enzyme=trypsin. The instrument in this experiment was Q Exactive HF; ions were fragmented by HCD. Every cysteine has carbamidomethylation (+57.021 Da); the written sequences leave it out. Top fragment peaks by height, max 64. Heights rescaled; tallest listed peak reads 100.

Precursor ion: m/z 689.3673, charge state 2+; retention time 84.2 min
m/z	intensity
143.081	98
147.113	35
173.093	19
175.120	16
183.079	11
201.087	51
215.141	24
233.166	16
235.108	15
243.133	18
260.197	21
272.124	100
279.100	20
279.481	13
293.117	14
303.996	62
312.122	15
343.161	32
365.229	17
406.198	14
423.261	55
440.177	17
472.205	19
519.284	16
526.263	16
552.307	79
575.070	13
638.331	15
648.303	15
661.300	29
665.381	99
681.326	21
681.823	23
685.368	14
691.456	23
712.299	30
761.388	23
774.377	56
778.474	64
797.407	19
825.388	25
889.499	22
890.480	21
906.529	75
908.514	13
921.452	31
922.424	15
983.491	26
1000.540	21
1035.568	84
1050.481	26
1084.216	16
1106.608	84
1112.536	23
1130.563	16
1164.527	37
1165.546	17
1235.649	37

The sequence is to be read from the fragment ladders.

For the precursor at m/z 689.3673 in charge state 2+, the neutral mass is 1376.720 Da.

y ions: C-terminus first, starting mass water plus a proton (19.018):
y1 147.113: +128.095 = K
y2 260.197: +113.084 = L/I
y3 423.261: +163.064 = Y
y4 552.307: +129.046 = E
y5 665.381: +113.074 = L/I
y6 778.474: +113.093 = L/I
y7 906.529: +128.055 = Q
y8 1035.568: +129.039 = E
y9 1106.608: +71.040 = A
y10 1235.649: +129.041 = E
The whole peptide (MH+) lies 142.08 above the last y ion, matching maybe A + A

For the b series, read from the N-terminus and start from a proton (1.007):
b2 143.081: +142.074 = maybe A + A
b3 272.124: +129.043 = E
b4 343.161: +71.037 = A
b5 472.205: +129.044 = E

That gives [142.074]EAEQLLEYLK; these steps do not settle the rest. Read L as L or I.

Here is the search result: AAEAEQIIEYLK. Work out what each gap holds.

142.074 Da is AA, whose residues add up to 142.074.
Whole peptide: calculated 1376.719 Da, measured 1376.720.

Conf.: almost certain
Fragment ions: b2 at 143.081 | y1 at 147.113 | int. AE-CO at 173.093 | int. AE at 201.087 | int. IE-CO at 215.141 | int. IE at 243.133 | y2 at 260.197 | b3 at 272.124 | b4 at 343.161 | int. IEY at 406.198 | y3 at 423.261 | b5 at 472.205 | int. IIEY at 519.284 | y4 at 552.307 | y5 at 665.381 | y6 at 778.474 | y7-NH3 at 889.499 | y7 at 906.529 | y8 at 1035.568 | y9 at 1106.608 | y10 at 1235.649